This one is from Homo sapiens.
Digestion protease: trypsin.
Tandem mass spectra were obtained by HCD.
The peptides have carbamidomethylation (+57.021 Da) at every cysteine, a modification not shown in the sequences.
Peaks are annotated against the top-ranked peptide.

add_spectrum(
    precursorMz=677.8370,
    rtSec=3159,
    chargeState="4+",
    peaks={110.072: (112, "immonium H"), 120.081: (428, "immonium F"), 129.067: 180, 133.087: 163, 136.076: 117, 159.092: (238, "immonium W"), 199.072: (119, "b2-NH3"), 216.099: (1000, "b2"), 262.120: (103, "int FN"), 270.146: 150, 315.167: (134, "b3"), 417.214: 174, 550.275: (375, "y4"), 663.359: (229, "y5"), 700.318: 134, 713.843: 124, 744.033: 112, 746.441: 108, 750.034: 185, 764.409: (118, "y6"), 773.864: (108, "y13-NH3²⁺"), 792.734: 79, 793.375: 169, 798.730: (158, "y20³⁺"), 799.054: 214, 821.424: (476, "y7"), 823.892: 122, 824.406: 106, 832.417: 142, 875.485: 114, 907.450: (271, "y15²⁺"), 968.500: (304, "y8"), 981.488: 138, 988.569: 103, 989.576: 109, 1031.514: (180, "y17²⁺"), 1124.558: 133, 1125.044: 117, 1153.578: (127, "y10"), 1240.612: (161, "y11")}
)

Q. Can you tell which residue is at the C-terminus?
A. Residue: arginine (R).

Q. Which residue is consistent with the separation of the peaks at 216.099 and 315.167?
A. Observed 99.068, residue mass 99.068, matched to valine (V).

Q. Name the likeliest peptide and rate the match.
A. TNVFNATFHIWHSGQFGTINNFR
Confidence: confident